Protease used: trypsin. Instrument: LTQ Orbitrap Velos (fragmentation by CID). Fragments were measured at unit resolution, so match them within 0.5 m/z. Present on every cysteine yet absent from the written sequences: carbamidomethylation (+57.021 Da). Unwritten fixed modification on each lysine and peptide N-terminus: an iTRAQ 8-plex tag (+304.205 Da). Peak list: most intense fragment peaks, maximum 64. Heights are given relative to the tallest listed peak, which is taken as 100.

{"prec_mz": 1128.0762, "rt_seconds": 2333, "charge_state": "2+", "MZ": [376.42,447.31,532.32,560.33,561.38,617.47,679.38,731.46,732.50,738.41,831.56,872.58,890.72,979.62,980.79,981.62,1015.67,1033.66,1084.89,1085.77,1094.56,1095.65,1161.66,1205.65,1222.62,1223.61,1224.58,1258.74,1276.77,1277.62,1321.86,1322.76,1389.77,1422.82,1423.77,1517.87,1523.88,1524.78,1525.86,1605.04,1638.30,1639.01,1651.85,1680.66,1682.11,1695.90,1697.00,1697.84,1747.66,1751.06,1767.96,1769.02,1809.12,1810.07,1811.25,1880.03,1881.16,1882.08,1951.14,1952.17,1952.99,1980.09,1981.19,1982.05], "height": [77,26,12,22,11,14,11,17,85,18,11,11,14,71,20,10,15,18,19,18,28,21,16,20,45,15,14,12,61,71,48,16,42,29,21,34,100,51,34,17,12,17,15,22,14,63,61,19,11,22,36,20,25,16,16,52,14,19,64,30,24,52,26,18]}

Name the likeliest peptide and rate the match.
- AAIGDTTVQDIQYSPDTR: 0.99

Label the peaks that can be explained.
738.41 → y6
979.62 → y8
1094.56 → y9
1222.62 → y10
1321.86 → y11
1422.82 → y12
1523.88 → y13
1639.01 → y14
1695.90 → y15
1809.12 → y16
1880.03 → y17
376.42 → b1
447.31 → b2
560.33 → b3
617.47 → b4
732.50 → b5
1033.66 → b8
1161.66 → b9
1276.77 → b10
1389.77 → b11
1517.87 → b12
1767.96 → b14
1980.09 → b16
1205.65 → y10-NH3
1015.67 → b8-H2O
1258.74 → b10-H2O
1751.06 → b14-NH3
561.38 → b3 isotope
980.79 → y8 isotope
1095.65 → y9 isotope
1223.61 → y10 isotope
1322.76 → y11 isotope
1423.77 → y12 isotope
1524.78 → y13 isotope
1697.00 → y15 isotope
1769.02 → b14 isotope
1810.07 → y16 isotope
1881.16 → y17 isotope
1981.19 → b16 isotope

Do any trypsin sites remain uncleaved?
Zero.

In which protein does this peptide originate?
Phenazine biosynthesis-like domain-containing protein (Pbld, Q68G31, Rattus norvegicus), residues 142 to 159 (shared; other genes: 1).